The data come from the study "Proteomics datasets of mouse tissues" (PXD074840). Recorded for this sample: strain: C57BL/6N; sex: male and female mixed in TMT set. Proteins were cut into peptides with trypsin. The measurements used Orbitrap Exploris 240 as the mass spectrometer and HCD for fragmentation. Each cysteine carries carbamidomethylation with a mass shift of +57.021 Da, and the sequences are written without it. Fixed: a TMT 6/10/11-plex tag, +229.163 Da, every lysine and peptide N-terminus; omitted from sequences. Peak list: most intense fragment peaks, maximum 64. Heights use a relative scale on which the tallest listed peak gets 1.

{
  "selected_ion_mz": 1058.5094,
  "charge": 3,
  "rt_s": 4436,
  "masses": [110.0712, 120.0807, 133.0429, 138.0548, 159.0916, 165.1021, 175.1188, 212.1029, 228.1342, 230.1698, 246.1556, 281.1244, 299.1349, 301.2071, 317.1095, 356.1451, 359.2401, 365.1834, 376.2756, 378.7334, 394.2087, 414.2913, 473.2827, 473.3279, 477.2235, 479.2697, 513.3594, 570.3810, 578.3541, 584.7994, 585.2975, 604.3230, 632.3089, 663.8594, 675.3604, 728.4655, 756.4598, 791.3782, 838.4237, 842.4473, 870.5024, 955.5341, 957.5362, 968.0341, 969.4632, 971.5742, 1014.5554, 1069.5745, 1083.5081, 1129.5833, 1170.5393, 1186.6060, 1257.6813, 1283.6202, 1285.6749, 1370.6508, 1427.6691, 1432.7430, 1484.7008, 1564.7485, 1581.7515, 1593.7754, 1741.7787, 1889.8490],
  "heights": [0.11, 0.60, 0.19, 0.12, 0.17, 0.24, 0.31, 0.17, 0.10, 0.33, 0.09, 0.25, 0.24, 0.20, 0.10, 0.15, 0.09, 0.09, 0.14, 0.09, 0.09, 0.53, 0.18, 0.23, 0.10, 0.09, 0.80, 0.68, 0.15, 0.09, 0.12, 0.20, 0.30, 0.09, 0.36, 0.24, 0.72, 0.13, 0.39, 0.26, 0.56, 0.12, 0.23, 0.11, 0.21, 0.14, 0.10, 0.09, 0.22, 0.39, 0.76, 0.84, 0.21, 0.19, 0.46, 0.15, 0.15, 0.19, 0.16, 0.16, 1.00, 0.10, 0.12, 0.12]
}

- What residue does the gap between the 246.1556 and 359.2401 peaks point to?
  The observed gap, 113.0845, agrees with the residue mass of leucine or isoleucine (L/I), 113.0841.

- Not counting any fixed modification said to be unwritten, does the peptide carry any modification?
  No, there is none to report.

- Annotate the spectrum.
  m/z 175.1188: y1
m/z 246.1556: y2
m/z 359.2401: y3
m/z 473.2827: y4
m/z 604.3230: y5
m/z 675.3604: y6
m/z 838.4237: y7
m/z 969.4632: y8
m/z 1083.5081: y9
m/z 1170.5393: y10
m/z 1283.6202: y11
m/z 1370.6508: y12
m/z 1427.6691: y13
m/z 1484.7008: y14
m/z 1581.7515: y15
m/z 791.3782: y15 2+
m/z 1741.7787: y16
m/z 301.2071: b1
m/z 414.2913: b2
m/z 513.3594: b3
m/z 570.3810: b4
m/z 756.4598: b5
m/z 870.5024: b6
m/z 957.5362: b7
m/z 1014.5554: b8
m/z 1129.5833: b9
m/z 1186.6060: b10
m/z 1285.6749: b11
m/z 1432.7430: b12
m/z 728.4655: a5
m/z 1257.6813: a11
m/z 212.1029: internal-PGG
m/z 228.1342: internal-NL
m/z 299.1349: internal-PGGS
m/z 317.1095: internal-SGDG
m/z 120.0807: imm(F)
m/z 133.0429: imm(C(cam))
m/z 159.0916: imm(W)
m/z 230.1698: intact tag

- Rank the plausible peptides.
  ALVGWNSGDGVFCPGGSISNMYAMNLAR (near certain)